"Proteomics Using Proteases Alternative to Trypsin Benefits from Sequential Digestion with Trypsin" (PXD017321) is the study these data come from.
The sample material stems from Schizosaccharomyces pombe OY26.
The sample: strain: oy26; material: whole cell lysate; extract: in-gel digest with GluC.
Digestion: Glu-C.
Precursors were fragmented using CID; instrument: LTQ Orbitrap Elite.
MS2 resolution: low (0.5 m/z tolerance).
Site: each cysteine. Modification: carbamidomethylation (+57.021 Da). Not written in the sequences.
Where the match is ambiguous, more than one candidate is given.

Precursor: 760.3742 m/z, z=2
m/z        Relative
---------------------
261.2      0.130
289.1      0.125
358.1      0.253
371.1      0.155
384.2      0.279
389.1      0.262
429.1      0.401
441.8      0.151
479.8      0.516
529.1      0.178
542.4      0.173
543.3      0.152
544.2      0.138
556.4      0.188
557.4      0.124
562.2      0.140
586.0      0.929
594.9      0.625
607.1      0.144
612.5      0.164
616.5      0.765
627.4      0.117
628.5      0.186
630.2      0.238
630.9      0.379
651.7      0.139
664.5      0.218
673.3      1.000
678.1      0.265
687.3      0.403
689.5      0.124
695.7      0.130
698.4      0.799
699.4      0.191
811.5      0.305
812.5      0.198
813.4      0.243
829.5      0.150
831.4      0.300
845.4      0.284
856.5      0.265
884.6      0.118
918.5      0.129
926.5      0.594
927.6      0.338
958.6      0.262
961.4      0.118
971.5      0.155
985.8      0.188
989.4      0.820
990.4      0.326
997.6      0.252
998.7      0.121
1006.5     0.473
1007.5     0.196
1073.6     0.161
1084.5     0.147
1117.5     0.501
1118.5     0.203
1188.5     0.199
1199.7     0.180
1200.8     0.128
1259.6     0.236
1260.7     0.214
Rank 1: (+42.01)-MDSADIRSAKAALE
Confidence: 99%
Modifications: acetylation on the N-terminus
Formula: C62H106N18O24S
Calculated mass: 1518.7348 Da
Share of listed intensity explained: 40%
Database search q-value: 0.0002
Protein: Transcription elongation factor S-II (tfs1, P49373)
Position in protein: 1-14
Organism: Schizosaccharomyces pombe
Explained peaks: 261.2 is y2, 289.1 is b2, 358.1 is b3-H2O, 429.1 is b4-H2O, 479.8 is y9²⁺, 562.2 is b5, 594.9 is b11²⁺, 616.5 is y12²⁺, 689.5 is y7, 813.4 is b7-H2O, 831.4 is b7, 845.4 is y8, 918.5 is b8, 958.6 is y9, 961.4 is a9, 971.5 is b9-H2O, 989.4 is b9, 990.4 is b9 isotope, 1073.6 is y10, 1117.5 is b10, 1118.5 is b10 isotope, 1188.5 is b11, 1259.6 is b12, 1260.7 is b12 isotope